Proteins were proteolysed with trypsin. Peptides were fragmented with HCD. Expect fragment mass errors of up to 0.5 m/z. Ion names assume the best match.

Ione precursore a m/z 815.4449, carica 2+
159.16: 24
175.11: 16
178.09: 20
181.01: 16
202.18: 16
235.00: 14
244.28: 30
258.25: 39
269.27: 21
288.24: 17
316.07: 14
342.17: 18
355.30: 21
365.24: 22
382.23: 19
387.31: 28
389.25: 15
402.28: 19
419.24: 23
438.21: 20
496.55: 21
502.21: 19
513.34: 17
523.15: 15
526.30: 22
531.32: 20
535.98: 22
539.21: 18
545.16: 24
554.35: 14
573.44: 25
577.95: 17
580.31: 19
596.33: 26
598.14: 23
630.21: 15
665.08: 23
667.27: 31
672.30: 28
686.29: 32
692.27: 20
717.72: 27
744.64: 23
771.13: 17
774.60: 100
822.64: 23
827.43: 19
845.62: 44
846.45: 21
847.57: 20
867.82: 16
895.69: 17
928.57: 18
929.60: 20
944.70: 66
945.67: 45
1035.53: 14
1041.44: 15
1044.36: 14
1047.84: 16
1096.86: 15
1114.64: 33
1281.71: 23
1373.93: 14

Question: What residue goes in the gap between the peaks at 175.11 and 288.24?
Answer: Taking the difference yields 113.13, in agreement with leucine or isoleucine (L/I), residue mass 113.08.

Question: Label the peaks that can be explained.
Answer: 175.11 = y1, 288.24 = y2, 774.60 = y8, 845.62 = y9, 944.70 = y10, 1114.64 = y12, 159.16 = b2, 258.25 = b3, 387.31 = b4, 573.44 = b6, 846.45 = y9 13C, 945.67 = y10 13C

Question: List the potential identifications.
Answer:
* SAVEEGIVAGGGTTLLR	99%